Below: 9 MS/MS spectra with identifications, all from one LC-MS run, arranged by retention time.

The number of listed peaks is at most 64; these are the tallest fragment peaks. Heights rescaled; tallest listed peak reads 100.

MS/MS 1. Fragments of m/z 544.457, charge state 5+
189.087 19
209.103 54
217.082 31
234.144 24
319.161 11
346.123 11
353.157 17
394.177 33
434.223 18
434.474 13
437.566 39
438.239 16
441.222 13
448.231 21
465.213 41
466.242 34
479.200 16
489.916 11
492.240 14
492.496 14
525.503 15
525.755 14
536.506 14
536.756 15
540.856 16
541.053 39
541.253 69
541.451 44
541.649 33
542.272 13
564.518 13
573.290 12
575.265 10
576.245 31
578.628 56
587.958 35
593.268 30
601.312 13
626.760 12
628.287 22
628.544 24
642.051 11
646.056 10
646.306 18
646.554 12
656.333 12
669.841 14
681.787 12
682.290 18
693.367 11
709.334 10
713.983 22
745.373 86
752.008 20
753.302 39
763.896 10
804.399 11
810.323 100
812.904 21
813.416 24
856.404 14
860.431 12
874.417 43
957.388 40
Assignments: 209.103: b2, 234.144: y2, 353.157: b4, 394.177: y3, 448.231: b5-H2O, 465.213: y4, 466.242: b5, 479.200: y8^2, 540.856: parent-H2O^5, 541.053: parent-NH3^5, 541.253: parent-NH3^5 13C, 541.451: parent-NH3^5 13C2, 541.649: parent-NH3^5 13C3, 542.272: b15^3, 575.265: y5-H2O, 576.245: y10^2, 587.958: b16^3, 593.268: y5, 601.312: b11^2, 626.760: y11^2, 669.841: b12^2, 681.787: y12-H2O^2, 682.290: y12-H2O^2 13C, 693.367: b7, 709.334: b19^3, 713.983: y18^3, 753.302: y6, 804.399: b15-NH3^2, 810.323: y7, 812.904: b15^2, 957.388: y8
Rank 1: HAGSLINHRQSHQTGHFGC(+57.02)QAC(+57.02)SK - 99%
Bond coverage: 17 of 23; Protein match: Zinc finger protein 646 (ZNF646, O15015); Residues: 1214-1237; Precursor neutral mass: 2717.249 Da

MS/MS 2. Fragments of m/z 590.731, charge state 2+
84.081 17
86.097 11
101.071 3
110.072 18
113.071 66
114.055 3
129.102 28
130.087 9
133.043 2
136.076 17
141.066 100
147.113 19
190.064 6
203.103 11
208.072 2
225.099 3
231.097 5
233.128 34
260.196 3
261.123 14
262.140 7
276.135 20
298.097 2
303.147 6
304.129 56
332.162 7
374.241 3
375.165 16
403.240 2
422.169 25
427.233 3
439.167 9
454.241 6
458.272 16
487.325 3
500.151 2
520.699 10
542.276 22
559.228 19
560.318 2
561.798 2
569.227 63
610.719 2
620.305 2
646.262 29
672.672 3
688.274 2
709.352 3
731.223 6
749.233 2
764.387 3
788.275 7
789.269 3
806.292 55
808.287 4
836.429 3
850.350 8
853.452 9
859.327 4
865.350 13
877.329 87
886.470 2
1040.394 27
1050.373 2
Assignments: 84.081: imm K-NH3, 110.072: imm H, 113.071: a1, 129.102: y1-H2O, 130.087: y1-NH3, 133.043: imm C(cam), 136.076: imm Y, 141.066: b1, 147.113: y1, 225.099: SH internal, 262.140: y2, 276.135: a2, 298.097: HC(+57.02) internal, 304.129: b2, 375.165: b3, 422.169: y3, 439.167: y7^2, 520.699: y8^2, 559.228: y4, 646.262: y5, 788.275: y6-H2O, 789.269: y6-NH3, 806.292: y6, 859.327: y7-H2O, 877.329: y7, 1040.394: y8
Rank 1: (+43.01)-PYAC(+57.02)SHC(+57.02)DK - 99%
Bond coverage: 8 of 8; Protein match: Transcriptional repressor CTCF (CTCF, P49711); Residues: 522-530; Precursor neutral mass: 1179.447 Da

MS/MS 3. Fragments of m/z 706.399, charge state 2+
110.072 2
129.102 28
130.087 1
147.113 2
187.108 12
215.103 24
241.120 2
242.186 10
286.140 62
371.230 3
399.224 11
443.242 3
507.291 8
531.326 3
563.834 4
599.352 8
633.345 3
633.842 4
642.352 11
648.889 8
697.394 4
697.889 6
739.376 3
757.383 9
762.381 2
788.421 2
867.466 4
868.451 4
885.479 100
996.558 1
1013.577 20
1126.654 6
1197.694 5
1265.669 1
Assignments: 129.102: y1-H2O, 130.087: y1-NH3, 147.113: y1, 187.108: a2, 215.103: b2, 242.186: LK internal, 286.140: b3, 371.230: a4, 399.224: b4, 443.242: y7^2, 507.291: y8^2, 531.326: y4, 563.834: y9^2, 599.352: y10^2, 633.345: b11^2, 633.842: b11^2 13C, 642.352: y5-H2O, 648.889: y11^2, 697.394: parent-H2O^2, 697.889: parent-NH3^2, 739.376: PQERVE internal, 788.421: y6, 867.466: y7-H2O, 868.451: y7-NH3, 885.479: y7, 996.558: y8-NH3, 1013.577: y8, 1126.654: y9, 1197.694: y10, 1265.669: b11
Rank 1: DVALKPQERVEK - 99%
Bond coverage: 8 of 11; Protein match: Autism susceptibility gene 2 protein (AUTS2, Q8WXX7); Residues: 105-116; Precursor neutral mass: 1410.783 Da

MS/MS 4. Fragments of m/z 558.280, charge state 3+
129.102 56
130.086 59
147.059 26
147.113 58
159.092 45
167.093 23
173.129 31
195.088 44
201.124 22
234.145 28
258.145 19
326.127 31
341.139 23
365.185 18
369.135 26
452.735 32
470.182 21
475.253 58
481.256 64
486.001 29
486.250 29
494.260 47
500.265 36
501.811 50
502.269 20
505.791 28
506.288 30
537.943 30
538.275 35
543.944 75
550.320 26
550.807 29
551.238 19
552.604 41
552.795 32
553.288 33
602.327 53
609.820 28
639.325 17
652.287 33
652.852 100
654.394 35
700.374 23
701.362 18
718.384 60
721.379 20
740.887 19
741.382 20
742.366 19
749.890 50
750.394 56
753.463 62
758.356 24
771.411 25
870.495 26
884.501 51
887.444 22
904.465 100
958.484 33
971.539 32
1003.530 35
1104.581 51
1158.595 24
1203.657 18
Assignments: 129.102: y1-H2O, 130.086: y1-NH3, 147.059: a1, 147.113: y1, 159.092: imm W, 167.093: GH-CO internal, 173.129: TV-CO internal, 195.088: GH internal, 201.124: TV internal, 258.145: y2-H2O, 341.139: a3, 369.135: b3, 452.735: y7^2, 470.182: b4, 481.256: y12^3, 500.265: y13^3, 502.269: y8^2, 551.238: b5-H2O, 552.604: parent-NH3^3, 552.795: y9^2, 602.327: y10^2, 652.287: b6-H2O, 652.852: y11^2, 700.374: y6-H2O, 701.362: y6-NH3, 718.384: y6, 721.379: y12^2, 740.887: y13-H2O^2, 741.382: y13-NH3^2, 749.890: y13^2, 750.394: y13^2 13C, 887.444: y7-NH3, 904.465: y7, 1003.530: y8, 1104.581: y9, 1203.657: y10
Rank 1: (+43.01)-MGHTVTVWNRTAEK - 99%
Bond coverage: 9 of 13; Protein match: Cytokine-like nuclear factor N-PAC (GLYR1, Q49A26); Residues: 289-302; Precursor neutral mass: 1671.818 Da

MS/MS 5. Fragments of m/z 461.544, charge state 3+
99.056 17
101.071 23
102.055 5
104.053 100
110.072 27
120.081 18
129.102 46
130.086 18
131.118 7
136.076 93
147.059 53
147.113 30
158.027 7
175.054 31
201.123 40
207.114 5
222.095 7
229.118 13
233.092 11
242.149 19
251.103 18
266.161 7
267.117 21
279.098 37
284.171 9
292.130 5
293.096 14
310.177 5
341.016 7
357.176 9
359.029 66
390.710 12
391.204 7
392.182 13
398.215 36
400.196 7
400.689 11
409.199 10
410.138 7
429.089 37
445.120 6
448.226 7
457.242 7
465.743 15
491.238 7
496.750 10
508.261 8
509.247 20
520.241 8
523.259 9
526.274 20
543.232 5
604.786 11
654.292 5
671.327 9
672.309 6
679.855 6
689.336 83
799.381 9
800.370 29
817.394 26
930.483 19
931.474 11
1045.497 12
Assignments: 101.071: imm Q, 104.053: imm M, 110.072: imm H, 129.102: y1-H2O, 130.086: y1-NH3, 136.076: imm Y, 147.059: a1, 147.113: y1, 175.054: b1, 201.123: DL-CO internal, 229.118: DL internal, 242.149: LQ internal, 251.103: YD-CO internal, 266.161: y2-H2O, 279.098: YD internal, 284.171: y2, 292.130: QY internal, 357.176: DLQ internal, 392.182: YDL internal, 398.215: y4, 400.689: y7-NH3^2, 409.199: y7^2, 465.743: y8^2, 509.247: y5-NH3, 520.241: YDLQ internal, 523.259: y9^2, 526.274: y5, 604.786: y10^2, 672.309: y6-NH3, 689.336: y6, 800.370: y7-NH3, 817.394: y7, 930.483: y8, 1045.497: y9
Rank 1: (+43.01)-MYDLQYQGGHK - 99%
Bond coverage: 9 of 10; Protein match: E3 SUMO-protein ligase CBX4 (CBX4, O00257); Residues: 168-178; Precursor neutral mass: 1381.610 Da

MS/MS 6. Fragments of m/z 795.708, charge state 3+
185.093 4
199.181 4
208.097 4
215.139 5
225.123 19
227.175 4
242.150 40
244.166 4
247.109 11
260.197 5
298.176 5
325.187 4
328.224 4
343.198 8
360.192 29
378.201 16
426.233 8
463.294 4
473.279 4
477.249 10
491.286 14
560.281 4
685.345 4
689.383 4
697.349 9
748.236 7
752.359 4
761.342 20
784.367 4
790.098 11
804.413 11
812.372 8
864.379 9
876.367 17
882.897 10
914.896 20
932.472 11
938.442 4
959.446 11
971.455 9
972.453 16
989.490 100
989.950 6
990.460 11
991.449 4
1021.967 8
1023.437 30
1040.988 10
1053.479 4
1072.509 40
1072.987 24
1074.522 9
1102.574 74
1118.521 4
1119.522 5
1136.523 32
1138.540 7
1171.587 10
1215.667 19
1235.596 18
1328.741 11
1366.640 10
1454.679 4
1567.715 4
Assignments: 225.123: b2-NH3, 242.150: b2, 260.197: y2, 325.187: b3-H2O, 343.198: b3, 426.233: b4-H2O, 477.249: y4, 697.349: y6-CH4SO, 752.359: y13-CH4SO^2, 761.342: y6, 784.367: y13^2, 812.372: y7-CH4SO, 864.379: y14^2, 876.367: y7, 882.897: y15-CH4SO^2, 914.896: y15^2, 959.446: y8-CH4SO, 971.455: y16^2, 1021.967: y17^2, 1023.437: y8, 1118.521: y9-H2O, 1119.522: y9-H2O 13C, 1136.523: y9, 1171.587: y10-CH4SO, 1235.596: y10, 1366.640: y11, 1567.715: y13
Rank 1: LQTTLTC(+57.02)NSMVLFDHM(+15.99)GC(+57.02)LK - 99%
Bond coverage: 14 of 19; Protein match: DNA topoisomerase 2-beta (TOP2B, Q02880); Residues: 1012-1031; Precursor neutral mass: 2384.102 Da

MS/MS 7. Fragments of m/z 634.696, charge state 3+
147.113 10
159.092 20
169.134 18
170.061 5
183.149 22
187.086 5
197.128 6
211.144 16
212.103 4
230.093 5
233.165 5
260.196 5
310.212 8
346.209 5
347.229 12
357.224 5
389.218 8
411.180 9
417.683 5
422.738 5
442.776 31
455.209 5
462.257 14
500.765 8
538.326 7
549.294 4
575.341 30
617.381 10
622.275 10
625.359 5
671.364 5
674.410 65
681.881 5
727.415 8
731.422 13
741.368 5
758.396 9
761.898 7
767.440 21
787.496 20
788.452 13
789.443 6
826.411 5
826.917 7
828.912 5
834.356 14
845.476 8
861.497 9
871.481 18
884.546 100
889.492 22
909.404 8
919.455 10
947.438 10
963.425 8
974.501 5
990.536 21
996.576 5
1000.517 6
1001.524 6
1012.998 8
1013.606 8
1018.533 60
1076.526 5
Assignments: 147.113: y1, 183.149: PI-CO internal, 211.144: PI internal, 260.196: y2, 310.212: PIV internal, 347.229: y3, 357.224: b3, 442.776: y8^2, 462.257: y4, 500.765: b9-H2O^2, 538.326: PIVLD internal, 549.294: b10-H2O^2, 575.341: y5, 617.381: b5, 625.359: PIVLDS internal, 674.410: y6, 731.422: b6, 787.496: y7, 861.497: a8, 871.481: b8-H2O, 884.546: y8, 889.492: b8, 990.536: a9, 1000.517: b9-H2O, 1001.524: b9-H2O 13C, 1018.533: b9
Rank 1: ISRLFNGTEPIVLDSLK - 99%
Bond coverage: 12 of 16; Protein match: BTB/POZ domain-containing protein KCTD15 (KCTD15, Q96SI1); Residues: 82-98; Precursor neutral mass: 1901.066 Da

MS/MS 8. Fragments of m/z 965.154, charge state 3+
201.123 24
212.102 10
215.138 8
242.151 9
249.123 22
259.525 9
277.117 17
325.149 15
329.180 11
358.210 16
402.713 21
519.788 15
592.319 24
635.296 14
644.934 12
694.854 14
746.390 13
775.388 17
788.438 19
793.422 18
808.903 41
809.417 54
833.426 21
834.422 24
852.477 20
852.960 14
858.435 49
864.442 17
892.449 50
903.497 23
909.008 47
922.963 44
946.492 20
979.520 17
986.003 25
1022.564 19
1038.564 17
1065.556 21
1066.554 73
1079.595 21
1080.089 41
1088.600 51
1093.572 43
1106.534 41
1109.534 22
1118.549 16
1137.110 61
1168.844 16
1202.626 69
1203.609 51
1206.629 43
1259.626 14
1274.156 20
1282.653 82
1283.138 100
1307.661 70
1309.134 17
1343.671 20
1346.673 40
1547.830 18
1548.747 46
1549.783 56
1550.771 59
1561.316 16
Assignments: 201.123: b2, 329.180: b3, 788.438: y14^2, 793.422: y6, 852.477: y15^2, 864.442: y7, 909.008: y16^2, 1022.564: y18^2, 1079.595: y19^2, 1080.089: y19^2 13C, 1093.572: y9, 1137.110: y20^2, 1202.626: y21^2, 1206.629: y10, 1282.653: y22^2, 1346.673: y23^2
Rank 1: SLQC(+57.02)MDNNLLQARAALQTAYVEVQR picked at isotope +1 - 90%
Bond coverage: 13 of 24; Protein match: Zinc finger protein 106 (ZNF106, Q9H2Y7); Residues: 1066-1090; Precursor neutral mass: 2892.440 Da (M+1 peak)

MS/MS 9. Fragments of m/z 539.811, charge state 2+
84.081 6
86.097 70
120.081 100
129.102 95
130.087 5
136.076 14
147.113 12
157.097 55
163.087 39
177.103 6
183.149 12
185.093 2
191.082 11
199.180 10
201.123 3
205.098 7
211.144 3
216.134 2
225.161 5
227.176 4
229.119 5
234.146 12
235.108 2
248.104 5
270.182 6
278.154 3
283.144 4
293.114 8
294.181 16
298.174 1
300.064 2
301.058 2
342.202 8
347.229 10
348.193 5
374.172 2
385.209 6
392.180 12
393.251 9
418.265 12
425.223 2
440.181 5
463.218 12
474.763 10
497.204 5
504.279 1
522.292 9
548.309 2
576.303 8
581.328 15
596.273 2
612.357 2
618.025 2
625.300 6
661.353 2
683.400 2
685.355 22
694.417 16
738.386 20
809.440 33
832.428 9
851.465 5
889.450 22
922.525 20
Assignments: 84.081: imm K-NH3, 86.097: imm L/I, 129.102: a1, 130.087: y1-NH3, 136.076: imm Y, 147.113: y1, 157.097: b1, 201.123: y4-NH3^2, 216.134: y2-H2O, 229.119: LD internal, 234.146: y2, 235.108: YA internal, 270.182: b2, 342.202: LDL internal, 347.229: y3, 348.193: LYA internal, 385.209: b3, 392.180: DLY internal, 418.265: y4, 463.218: DLYA internal, 581.328: y5, 661.353: b5, 694.417: y6, 809.440: y7, 922.525: y8
Rank 1: (+43.01)-ILDLYALSK - 99%
Bond coverage: 8 of 8; Protein match: Lysine-specific demethylase 5A (KDM5A, P29375); Residues: 114-122; Precursor neutral mass: 1077.607 Da

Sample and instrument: Organism of origin: Homo sapiens. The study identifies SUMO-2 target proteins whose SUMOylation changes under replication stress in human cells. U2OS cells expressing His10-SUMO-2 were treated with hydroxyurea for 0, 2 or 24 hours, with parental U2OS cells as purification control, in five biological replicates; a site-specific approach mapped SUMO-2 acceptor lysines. Experimental condition: strain: U2OS; treatment: untreated; time: 0 h; extract: His10-SUMO-2 conjugate purification (denaturing). Protease used: trypsin. How were the ions fragmented? By HCD.